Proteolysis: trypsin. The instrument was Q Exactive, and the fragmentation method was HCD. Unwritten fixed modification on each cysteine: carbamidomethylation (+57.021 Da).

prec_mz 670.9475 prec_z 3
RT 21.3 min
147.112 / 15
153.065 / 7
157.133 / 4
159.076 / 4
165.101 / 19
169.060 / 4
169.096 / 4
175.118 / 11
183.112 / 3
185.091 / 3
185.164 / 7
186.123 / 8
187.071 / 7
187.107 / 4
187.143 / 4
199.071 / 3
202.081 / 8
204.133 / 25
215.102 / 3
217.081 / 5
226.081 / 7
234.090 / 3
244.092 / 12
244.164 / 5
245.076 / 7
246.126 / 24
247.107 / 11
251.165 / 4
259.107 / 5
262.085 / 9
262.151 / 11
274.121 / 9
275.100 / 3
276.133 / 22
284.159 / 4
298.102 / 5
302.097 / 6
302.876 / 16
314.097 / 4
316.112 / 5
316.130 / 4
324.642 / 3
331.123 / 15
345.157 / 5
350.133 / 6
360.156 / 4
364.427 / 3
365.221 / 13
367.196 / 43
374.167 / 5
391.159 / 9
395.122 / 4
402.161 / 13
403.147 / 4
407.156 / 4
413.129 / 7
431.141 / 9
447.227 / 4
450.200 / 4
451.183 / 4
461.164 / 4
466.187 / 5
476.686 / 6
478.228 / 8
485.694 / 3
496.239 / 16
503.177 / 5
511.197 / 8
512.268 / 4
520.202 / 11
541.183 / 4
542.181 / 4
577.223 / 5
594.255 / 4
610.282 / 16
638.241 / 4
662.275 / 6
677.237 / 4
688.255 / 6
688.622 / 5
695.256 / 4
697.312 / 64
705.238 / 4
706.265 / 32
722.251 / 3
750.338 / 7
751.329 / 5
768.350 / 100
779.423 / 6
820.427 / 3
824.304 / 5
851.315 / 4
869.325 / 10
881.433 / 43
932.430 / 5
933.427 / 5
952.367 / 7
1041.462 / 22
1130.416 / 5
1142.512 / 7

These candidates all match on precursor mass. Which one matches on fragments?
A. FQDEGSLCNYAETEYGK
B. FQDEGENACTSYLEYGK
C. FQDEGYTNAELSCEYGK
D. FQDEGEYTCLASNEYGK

D. Matched ions (b and y): 8 for A, 9 for B, 8 for C and 16 for D.

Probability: 99%
Peak identities:
* 147.112 = y_1
* 159.076 = int AS
* 169.060 = int EG-H2O
* 186.123 = y_2-H2O
* 187.071 = int EG
* 187.107 = y_2-NH3
* 202.081 = int SN
* 204.133 = y_2
* 217.081 = int DE-CO
* 234.090 = int TC-CO
* 244.092 = int QD
* 245.076 = int DE
* 246.126 = int CL-CO
* 259.107 = b_2-NH3
* 262.085 = int TC
* 274.121 = int CL
* 276.133 = b_2
* 298.102 = int EGE-H2O
* 302.097 = int DEG
* 316.112 = int EGE
* 331.123 = int SNE
* 345.157 = int CLA
* 350.133 = int GEY
* 367.196 = y_3
* 391.159 = b_3
* 402.161 = int ASNE
* 407.156 = int NEY
* 431.141 = int DEGE
* 451.183 = int GEYT
* 478.228 = y_4-H2O
* 496.239 = y_4
* 503.177 = b_4-NH3
* 520.202 = b_4
* 577.223 = b_5
* 610.282 = y_5
* 688.255 = b_6-H2O
* 697.312 = y_6
* 706.265 = b_6
* 750.338 = y_7-H2O
* 751.329 = y_7-NH3
* 768.350 = y_7
* 851.315 = b_7-H2O
* 869.325 = b_7
* 881.433 = y_8
* 952.367 = b_8-H2O
* 1041.462 = y_9
* 1142.512 = y_10